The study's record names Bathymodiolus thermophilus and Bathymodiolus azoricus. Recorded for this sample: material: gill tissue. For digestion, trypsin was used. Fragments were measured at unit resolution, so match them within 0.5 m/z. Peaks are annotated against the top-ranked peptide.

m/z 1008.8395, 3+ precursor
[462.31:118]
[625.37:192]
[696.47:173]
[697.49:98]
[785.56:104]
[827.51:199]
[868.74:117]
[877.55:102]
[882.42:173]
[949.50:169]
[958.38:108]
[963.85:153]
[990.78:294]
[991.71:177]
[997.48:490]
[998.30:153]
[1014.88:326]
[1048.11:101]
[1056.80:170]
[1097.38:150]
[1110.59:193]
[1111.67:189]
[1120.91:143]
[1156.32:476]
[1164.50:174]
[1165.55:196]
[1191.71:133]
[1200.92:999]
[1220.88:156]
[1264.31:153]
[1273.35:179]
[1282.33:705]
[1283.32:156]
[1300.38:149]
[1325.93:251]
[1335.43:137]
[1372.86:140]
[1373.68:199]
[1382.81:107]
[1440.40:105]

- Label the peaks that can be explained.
  y4+ = 462.31 | y5+ +Y = 625.37 | y6+ +A = 696.47 | y8+ +SV = 882.42 | y9+ +D = 997.48 | y10+ +I = 1110.59 | y16++ = 877.55 | y18++ +DG = 963.85 | y20++ +VS = 1056.80 | y22++ +GA = 1120.91 | y24++ +LS = 1220.88 | y25++ +S = 1264.31 | y27++ +AA = 1335.43 | b9+ = 785.56 | b21++ = 958.38 | b22++ +I = 1014.88 | b25++ +DSV = 1165.55 | b26++ +A = 1200.92 | b27++ +Y = 1282.33 | b28++ +S = 1325.93 | b25-H2O++ = 1156.32 | b27-H2O++ = 1273.35 | b26-H2O++ or y11-H2O+ = 1191.71 | y6+ isotope = 697.49 | y9+ isotope = 998.30

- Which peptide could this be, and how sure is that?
  1) AGQVAASLSGAVSDGTSLQDVIDSVAYSIDK [0.99]

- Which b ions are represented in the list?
  b9, b21, b22, b25, b26, b27 and b28.